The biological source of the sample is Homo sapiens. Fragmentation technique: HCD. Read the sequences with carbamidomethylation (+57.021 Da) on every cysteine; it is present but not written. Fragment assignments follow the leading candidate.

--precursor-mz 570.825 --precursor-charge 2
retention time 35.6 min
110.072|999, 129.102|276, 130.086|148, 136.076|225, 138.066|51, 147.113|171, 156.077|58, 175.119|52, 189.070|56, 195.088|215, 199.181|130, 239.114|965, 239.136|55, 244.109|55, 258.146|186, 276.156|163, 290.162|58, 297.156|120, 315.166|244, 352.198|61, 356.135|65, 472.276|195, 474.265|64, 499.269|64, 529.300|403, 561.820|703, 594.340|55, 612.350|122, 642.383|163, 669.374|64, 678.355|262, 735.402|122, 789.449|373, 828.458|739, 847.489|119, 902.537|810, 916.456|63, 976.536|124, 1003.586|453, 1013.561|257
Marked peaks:
110.07 → imm H
239.11 → b2
902.54 → y8
561.82 → precursor-H2O++
1003.59 → y9
529.30 → y5
789.45 → y7
129.10 → y1-H2O
472.28 → y4
258.15 → y2-H2O
147.11 → y1
642.38 → y6
276.16 → y2
130.09 → y1-NH3
976.54 → b9-H2O
612.35 → b5
847.49 → b8-H2O
499.27 → b4
669.37 → b6
352.20 → b3
594.34 → b5-H2O
Peptide: HTIFIGPVEK [0.99]
Modified residues: none
Chemical formula: C54H85N13O14
Explained intensity: 70%
Protein: Sentrin-specific protease 6 (SENP6, Q9GZR1)
Position in protein: 644-653
Organism: Homo sapiens
Neutral mass: 1139.635 Da
Residues the ladder does not order: P7-V8